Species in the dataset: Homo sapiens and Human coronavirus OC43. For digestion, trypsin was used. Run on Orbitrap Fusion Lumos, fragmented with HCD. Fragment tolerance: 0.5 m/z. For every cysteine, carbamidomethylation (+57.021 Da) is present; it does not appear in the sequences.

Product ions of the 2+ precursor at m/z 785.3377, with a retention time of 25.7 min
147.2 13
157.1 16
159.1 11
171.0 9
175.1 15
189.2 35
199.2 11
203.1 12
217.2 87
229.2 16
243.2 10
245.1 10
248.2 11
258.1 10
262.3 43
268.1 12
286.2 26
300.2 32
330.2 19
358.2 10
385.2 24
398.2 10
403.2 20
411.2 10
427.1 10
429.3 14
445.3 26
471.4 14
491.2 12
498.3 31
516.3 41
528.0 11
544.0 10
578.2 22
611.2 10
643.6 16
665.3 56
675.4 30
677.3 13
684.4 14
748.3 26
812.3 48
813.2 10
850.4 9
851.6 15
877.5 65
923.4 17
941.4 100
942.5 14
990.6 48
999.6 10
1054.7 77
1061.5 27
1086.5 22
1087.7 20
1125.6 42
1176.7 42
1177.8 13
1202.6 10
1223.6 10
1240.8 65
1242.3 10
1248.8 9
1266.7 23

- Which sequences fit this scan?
  SEIDALEM[+15.9949]SSNDSR (confidence 0.99)

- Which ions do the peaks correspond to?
  y1 = 175.1 | a2 = 189.2 | b2-H2O = 199.2 | b2 = 217.2 | y2 = 262.3 | b3 = 330.2 | b4 = 445.3 | y8^2+ = 471.4 | y4 = 491.2 | b5-H2O = 498.3 | b5 = 516.3 | y9^2+ = 528.0 | y5 = 578.2 | y6 = 665.3 | y12^2+ = 677.3 | y7 = 812.3 | y7 M+1 = 813.2 | y8-H2O = 923.4 | y8 = 941.4 | y8 M+1 = 942.5 | y9 = 1054.7 | b10-H2O = 1061.5 | y10 = 1125.6 | y11-NH3 = 1223.6 | y11 = 1240.8